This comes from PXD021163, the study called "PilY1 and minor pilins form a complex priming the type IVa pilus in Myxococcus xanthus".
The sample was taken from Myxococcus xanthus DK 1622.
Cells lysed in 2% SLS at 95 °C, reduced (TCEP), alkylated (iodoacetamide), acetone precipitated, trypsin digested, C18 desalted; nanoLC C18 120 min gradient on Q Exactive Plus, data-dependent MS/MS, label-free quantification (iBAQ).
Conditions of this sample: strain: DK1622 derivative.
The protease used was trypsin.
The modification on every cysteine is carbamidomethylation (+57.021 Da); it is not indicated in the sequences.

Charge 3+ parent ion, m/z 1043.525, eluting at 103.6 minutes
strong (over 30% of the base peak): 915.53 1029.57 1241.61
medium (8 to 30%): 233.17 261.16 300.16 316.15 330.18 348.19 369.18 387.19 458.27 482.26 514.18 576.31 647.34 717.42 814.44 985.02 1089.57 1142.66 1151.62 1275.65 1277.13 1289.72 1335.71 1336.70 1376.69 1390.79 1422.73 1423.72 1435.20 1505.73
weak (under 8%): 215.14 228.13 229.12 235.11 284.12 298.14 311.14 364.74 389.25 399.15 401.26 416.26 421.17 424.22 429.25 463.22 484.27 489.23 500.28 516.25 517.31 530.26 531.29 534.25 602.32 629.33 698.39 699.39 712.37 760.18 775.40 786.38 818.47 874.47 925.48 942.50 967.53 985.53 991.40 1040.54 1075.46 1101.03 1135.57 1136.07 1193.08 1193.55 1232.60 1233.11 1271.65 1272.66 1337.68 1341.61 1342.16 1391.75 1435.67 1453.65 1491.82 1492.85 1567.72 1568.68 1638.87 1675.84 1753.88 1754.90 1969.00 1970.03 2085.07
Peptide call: LFSVEAPDADDSKDFTTFLNPTSLQTLR
Estimated probability: 90%
Modifications: none
Bond coverage: 16 of 27
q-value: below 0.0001
Taxon: Myxococcus xanthus
Observed mass: 3127.553 Da
Fragment annotation: 389.25 is y3+, 517.31 is y4+, 717.42 is y6+, 818.47 is y7+, 915.53 is y8+, 458.27 is y8++, 1029.57 is y9+, 1142.66 is y10+, 1289.72 is y11+, 1491.82 is y13+, 985.02 is y17++, 1135.57 is y20++, 1193.08 is y21++, 1241.61 is y22++, 1277.13 is y23++, 261.16 is b2+, 348.19 is b3+, 576.31 is b5+, 647.34 is b6+, 1232.60 is y22-H2O++, 1233.11 is y22-NH3++, 330.18 is b3-H2O+, 429.25 is b4-H2O+, 629.33 is b6-H2O+, 233.17 is a2+, 215.14 is internal TL, 228.13 is internal LN, 229.12 is internal VE, 235.11 is internal FS, 284.12 is internal APD, 298.14 is internal EAP, 300.16 is internal VEA, 316.15 is internal SVE, 387.19 is internal SVEA, 399.15 is internal PDAD, 463.22 is internal FSVE, 514.18 is internal PDADD, 1136.07 is y20++ isotope